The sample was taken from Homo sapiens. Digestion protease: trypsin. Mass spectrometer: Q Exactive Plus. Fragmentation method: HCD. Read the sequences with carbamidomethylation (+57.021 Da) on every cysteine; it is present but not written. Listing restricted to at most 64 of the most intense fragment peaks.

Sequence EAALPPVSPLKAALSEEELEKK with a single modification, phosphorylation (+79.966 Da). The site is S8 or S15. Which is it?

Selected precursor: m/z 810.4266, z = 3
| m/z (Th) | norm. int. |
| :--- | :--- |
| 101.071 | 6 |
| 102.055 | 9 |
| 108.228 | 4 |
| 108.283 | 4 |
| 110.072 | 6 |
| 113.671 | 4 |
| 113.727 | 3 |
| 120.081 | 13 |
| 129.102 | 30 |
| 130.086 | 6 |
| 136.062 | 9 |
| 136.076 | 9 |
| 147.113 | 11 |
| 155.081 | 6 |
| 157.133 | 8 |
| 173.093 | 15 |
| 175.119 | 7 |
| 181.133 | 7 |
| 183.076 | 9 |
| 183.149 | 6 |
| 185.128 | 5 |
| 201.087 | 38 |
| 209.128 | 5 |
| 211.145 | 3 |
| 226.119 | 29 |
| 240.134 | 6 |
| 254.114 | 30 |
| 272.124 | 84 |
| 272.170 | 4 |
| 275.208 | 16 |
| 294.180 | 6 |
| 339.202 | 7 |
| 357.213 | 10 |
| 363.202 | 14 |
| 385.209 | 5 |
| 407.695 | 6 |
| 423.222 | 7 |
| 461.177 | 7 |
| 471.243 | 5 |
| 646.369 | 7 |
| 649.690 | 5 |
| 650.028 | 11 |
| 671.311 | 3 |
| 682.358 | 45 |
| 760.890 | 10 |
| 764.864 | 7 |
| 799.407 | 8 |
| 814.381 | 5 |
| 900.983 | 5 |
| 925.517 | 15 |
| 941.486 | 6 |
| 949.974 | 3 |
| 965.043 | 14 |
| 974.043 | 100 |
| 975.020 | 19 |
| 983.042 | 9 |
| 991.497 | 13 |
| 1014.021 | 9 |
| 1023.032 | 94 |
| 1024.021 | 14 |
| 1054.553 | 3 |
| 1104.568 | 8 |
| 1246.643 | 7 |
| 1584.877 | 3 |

Localization to S8 is in line with y8 at 991.497, y9 at 1104.568 and y11 at 1246.643; localization to S15 is not. Localized to S8: EAALPPVS(ph)PLKAALSEEELEKK.

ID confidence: high, 99%
Labelled peaks: y1 (147.113); y2 (275.208); y5 (646.369); y8 (991.497); y9 (1104.568); y11 (1246.643); y14 (1584.877); y18++ (1023.032); b2 (201.087); b3 (272.124); b4 (385.209); y1-H2O (129.102); y1-NH3 (130.086); y17-H3PO4++ (925.517); y18-H3PO4++ (974.043); y18-H2O++ (1014.021); b2-H2O (183.076); b3-H2O (254.114); a1 (102.055); a2 (173.093); a4 (357.213); internal-AL-CO (157.133); internal-LP-CO (183.149); internal-AL (185.128); internal-LP (211.145); internal-PPV (294.180); internal-PPVS(ph) (461.177)